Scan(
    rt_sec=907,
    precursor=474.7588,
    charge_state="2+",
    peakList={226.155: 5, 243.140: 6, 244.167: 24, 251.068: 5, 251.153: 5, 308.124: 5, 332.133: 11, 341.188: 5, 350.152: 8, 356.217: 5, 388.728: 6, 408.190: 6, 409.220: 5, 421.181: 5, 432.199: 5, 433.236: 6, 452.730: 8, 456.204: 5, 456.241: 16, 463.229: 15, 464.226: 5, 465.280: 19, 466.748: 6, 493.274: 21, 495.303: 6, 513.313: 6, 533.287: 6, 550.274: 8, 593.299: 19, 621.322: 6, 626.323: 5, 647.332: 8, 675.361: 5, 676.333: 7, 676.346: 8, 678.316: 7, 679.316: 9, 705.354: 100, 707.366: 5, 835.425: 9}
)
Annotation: 244.17 y2 +PK, 456.24 y4 +PD, 593.30 y5 +H, 835.43 y7 +EI, 356.22 b3 +LEI, 493.27 b4 +H, 705.35 b6 +PD, 226.16 y2-H2O, 465.28 a4, 463.23 int IHPD
Best candidate: LEIHPDPK
How sure: strong, 95%
Other contenders: nothing close
Mods: none | Formula: C43H69N11O13 | Calculated mass: 947.5076 Da | Residues the ladder does not order: E2-I3, P5-D6, P7-K8

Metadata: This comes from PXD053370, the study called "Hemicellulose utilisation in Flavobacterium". The sample originates from Flavobacterium sp. F52. Sample details: material: whole cells; medium: minimal A medium with glucose. Cleaved with trypsin. Source instrument: Orbitrap Fusion.